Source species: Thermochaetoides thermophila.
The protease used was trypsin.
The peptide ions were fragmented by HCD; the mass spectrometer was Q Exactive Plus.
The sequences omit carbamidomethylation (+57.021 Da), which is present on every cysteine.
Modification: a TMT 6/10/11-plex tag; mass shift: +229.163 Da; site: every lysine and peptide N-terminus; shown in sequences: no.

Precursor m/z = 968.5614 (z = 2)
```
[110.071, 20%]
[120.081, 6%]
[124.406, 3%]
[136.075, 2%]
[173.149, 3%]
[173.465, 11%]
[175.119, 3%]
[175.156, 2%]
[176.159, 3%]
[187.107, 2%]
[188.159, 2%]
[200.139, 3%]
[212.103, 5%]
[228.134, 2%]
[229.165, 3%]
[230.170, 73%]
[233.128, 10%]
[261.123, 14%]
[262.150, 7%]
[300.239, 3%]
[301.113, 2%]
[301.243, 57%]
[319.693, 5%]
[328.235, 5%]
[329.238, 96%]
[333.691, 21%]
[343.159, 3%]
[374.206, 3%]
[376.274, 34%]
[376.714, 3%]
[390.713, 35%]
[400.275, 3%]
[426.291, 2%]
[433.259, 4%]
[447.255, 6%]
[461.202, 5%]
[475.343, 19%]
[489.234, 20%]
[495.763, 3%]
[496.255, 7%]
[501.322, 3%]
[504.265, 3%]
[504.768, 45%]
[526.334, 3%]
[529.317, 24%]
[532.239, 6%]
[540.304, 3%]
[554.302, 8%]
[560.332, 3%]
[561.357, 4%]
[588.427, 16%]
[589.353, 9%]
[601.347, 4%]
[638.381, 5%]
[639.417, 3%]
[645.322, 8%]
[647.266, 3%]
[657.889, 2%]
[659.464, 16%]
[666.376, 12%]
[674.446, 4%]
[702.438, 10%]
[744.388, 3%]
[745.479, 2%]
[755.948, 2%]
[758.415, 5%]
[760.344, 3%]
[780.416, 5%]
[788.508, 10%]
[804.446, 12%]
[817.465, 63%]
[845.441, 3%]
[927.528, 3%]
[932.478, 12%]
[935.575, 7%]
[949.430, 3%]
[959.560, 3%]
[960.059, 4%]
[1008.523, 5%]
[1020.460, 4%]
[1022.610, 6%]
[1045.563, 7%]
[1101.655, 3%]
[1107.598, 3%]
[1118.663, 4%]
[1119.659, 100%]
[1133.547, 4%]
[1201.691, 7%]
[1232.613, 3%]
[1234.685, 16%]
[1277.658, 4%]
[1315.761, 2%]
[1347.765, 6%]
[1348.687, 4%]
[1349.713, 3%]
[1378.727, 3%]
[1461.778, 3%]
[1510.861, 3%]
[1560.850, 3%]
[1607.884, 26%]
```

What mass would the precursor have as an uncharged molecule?
M = (m/z − 1.00728) × 2 = 1935.108 Da.

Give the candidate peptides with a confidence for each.
VPYLDPSFEALVK [near certain, 99%]

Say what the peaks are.
| m/z | ion |
|---|---|
| 120.08 | imm. F |
| 136.08 | imm. Y |
| 230.17 | cleaved tag |
| 233.13 | int PY-CO |
| 261.12 | int PY |
| 301.24 | a1 |
| 329.24 | b1 |
| 374.21 | int PYL |
| 376.27 | y1 |
| 426.29 | b2 |
| 461.20 | int PSFE |
| 475.34 | y2 |
| 489.23 | int PYLD |
| 532.24 | int PSFEA |
| 560.33 | y8++ |
| 561.36 | a3 |
| 588.43 | y3 |
| 589.35 | b3 |
| 645.32 | int PSFEAL |
| 659.46 | y4 |
| 674.45 | a4 |
| 702.44 | b4 |
| 788.51 | y5 |
| 804.45 | y12++ |
| 817.47 | b5 |
| 935.58 | y6 |
| 959.56 | precursor-H2O++ |
| 960.06 | precursor-H2O++ M+1 |
| 1022.61 | y7 |
| 1101.66 | y8-H2O |
| 1119.66 | y8 |
| 1234.69 | y9 |
| 1277.66 | b9 |
| 1347.77 | y10 |
| 1348.69 | b10 |
| 1461.78 | b11 |
| 1560.85 | b12 |
| 1607.88 | y12 |

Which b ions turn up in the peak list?
b1, b2, b3, b4, b5, b9, b10, b11 and b12.

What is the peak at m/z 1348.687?
m/z 1348.687 is identified as b10, representing the first 10 residues (VPYLDPSFEA), charge 1+.

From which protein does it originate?
BAR domain-containing protein (CTHT_0069000, G0SH76, Chaetomium thermophilum), residues 196 to 208.

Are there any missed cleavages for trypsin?
Missed sites: 0.